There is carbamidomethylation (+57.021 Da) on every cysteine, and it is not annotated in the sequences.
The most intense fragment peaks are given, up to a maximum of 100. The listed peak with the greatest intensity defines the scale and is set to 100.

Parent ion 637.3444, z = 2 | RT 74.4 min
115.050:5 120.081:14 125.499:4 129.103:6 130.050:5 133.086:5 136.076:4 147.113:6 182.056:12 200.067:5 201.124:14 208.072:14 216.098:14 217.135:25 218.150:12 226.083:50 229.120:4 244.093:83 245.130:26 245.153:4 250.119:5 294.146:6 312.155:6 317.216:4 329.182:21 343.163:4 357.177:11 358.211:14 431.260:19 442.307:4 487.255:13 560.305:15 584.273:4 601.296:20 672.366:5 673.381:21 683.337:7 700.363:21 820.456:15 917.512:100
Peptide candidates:
- (+27.99)-TNIPFLENVAK (probable, 85%)
- something else (unlikely, 15%)
PTMs: formylation on the N-terminus; Calculated monoisotopic mass: 1272.6714 Da; Explained intensity: 85%; Bond coverage: 10 of 10; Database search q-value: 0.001; Protein: Pyruvate carboxylase (pyc, Q9KWU4); Residues: 428-438; Protein's organism: Bacillus subtilis; Measured neutral mass: 1272.674 Da; Order taken from the database: none
Peak identities:
m/z 147.113: y(1)
m/z 218.150: y(2)
m/z 317.216: y(3)
m/z 431.260: y(4)
m/z 560.305: y(5)
m/z 673.381: y(6)
m/z 820.456: y(7)
m/z 917.512: y(8)
m/z 130.050: b(1)
m/z 244.093: b(2)
m/z 357.177: b(3)
m/z 601.296: b(5)
m/z 129.103: y(1)-18
m/z 201.124: y(2)-17
m/z 226.083: b(2)-18
m/z 584.273: b(5)-17
m/z 216.098: a(2)
m/z 329.182: a(3)
m/z 217.135: internal PF-28
m/z 245.130: internal PF
m/z 343.163: internal ENV
m/z 358.211: internal IPF
m/z 487.255: internal PFLE
m/z 700.363: internal PFLENV
m/z 120.081: Imm-F

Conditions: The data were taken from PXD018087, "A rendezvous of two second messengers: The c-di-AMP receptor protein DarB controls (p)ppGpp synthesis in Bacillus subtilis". This one is from Bacillus subtilis subsp. subtilis str. 168. Conditions of this sample: strain: 168; material: affinity pull-down eluate; extract: SDS-PAGE gel band, in-gel trypsin digest. The protein sample was treated with trypsin for digestion. Tandem mass spectra were obtained by HCD.